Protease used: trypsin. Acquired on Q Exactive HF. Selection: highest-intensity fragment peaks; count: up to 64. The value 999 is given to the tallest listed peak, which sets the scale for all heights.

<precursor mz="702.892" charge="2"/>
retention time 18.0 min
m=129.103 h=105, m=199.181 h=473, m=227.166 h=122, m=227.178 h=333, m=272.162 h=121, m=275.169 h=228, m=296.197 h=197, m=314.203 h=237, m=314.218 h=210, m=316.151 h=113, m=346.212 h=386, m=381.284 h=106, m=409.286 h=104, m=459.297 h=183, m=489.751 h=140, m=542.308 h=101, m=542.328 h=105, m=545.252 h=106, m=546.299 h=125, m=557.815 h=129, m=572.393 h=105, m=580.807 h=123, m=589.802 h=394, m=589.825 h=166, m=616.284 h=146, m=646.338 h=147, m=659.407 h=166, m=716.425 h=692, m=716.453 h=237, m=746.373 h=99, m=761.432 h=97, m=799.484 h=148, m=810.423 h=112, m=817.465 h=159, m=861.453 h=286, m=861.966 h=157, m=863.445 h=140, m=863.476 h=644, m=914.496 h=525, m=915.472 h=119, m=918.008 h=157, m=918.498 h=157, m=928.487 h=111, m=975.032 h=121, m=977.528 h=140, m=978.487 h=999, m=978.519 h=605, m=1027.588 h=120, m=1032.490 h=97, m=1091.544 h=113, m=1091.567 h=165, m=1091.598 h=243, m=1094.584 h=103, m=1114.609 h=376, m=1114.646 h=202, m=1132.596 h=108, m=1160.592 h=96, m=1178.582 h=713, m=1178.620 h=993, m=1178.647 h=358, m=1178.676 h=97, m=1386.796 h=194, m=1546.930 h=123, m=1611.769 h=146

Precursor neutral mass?
1403.769 Da, found by subtracting 1.00728 from the m/z and multiplying the difference by 2.

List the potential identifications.
LLSLDM(ox)GSLIAGAK - 99%

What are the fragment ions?
y1-H2O	129.103
a2	199.181
b2	227.178
y3	275.169
b3-H2O	296.197
b3	314.203
internal-SLD	316.151
y4	346.212
b4-H2O	409.286
y5	459.297
y10^2+	489.751
b5	542.328
y11^2+	546.299
y12-H2O^2+	580.807
y12^2+	589.802
y13^2+	646.338
y7	659.407
y8	716.425
b7	746.373
y9	863.476
y10-CH4SO	914.496
b9-H2O	928.487
y10	978.487
y11	1091.567
y12-CH4SO	1114.609
y12-H2O	1160.592
y12	1178.620

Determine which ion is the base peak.
m/z 978.487 is identified as y10, representing the last 10 residues (DMGSLIAGAK), charge 1+.

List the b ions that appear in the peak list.
b2, b3, b5 and b7.

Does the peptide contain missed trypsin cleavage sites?
None.

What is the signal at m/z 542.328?
It is b5 at m/z 542.328: the first 5 residues (LLSLD), charge 1+.